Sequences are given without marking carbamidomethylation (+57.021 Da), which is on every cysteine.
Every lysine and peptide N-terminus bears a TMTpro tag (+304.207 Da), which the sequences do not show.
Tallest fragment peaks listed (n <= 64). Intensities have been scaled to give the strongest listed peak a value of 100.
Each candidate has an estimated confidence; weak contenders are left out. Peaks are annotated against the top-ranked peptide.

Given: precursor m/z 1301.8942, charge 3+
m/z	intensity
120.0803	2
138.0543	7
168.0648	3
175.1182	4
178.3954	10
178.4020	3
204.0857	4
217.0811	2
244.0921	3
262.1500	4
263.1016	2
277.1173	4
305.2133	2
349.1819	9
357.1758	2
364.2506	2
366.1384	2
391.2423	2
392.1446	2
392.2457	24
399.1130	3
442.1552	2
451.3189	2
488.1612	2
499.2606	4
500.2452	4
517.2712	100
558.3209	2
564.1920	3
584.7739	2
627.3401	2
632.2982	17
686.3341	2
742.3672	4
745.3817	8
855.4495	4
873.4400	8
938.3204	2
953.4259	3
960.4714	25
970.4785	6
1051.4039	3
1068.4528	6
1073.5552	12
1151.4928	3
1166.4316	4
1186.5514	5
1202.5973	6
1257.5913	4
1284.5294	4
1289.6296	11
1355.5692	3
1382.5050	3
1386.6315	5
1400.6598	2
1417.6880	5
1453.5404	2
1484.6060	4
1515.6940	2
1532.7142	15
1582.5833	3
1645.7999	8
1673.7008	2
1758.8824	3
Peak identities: 175.12 = y(1) +R, 262.15 = y(2) +S, 349.18 = y(3) +S, 517.27 = y(5) +PA, 632.30 = y(6) +D, 745.38 = y(7) +L, 873.44 = y(8) +Q, 960.47 = y(9) +S, 1073.56 = y(10) +L, 1202.60 = y(11) +E, 1289.63 = y(12) +S, 1417.69 = y(13) +Q, 1532.71 = y(14) +D, 1645.80 = y(15) +L, 1758.88 = y(16) +L, 392.25 = b(1) +S, 938.32 = b(5), 1051.40 = b(6) +L, 1166.43 = b(7) +D, 1382.51 = b(9) +TD, 1453.54 = b(10) +A, 1582.58 = b(11) +E, 499.26 = y(5)-H2O, 500.25 = y(5)-NH3, 1400.66 = y(13)-NH3, 1515.69 = y(14)-NH3, 558.32 = b(3)-H3PO4, 953.43 = b(6)-H3PO4, 1068.45 = b(7)-H3PO4, 1284.53 = b(9)-H3PO4, 1355.57 = b(10)-H3PO4, 1484.61 = b(11)-H3PO4, 364.25 = a(1), 217.08 = int(DT), 244.09 = int(DQ), 263.10 = int(DF), 277.12 = int(FE), 357.18 = int(LDQ), 392.14 = int(DFE), 120.08 = imm F, 305.21 = cleaved tag
Best match: SPS[+79.9663]S[+79.9663]DLDTDAEGDDFELLDQSELSQLDPASSR [confident, 98%]
Modified residues: phosphorylation on S3 and phosphorylation on S4
Molecular formula: C149[13C]7H246N38[15N]2O72P2
Calculated monoisotopic mass: 3902.6468 Da
Precursor error: +3.6 ppm
Protein's organism: Homo sapiens

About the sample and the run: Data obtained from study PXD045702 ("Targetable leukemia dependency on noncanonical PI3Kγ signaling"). Sampled organism(s): Homo sapiens. Sample conditions: extract: phosphopeptide enrichment (Fe-NTA). Peptides were produced with trypsin as the protease. MS instrument: Orbitrap Fusion Lumos | fragmentation: HCD.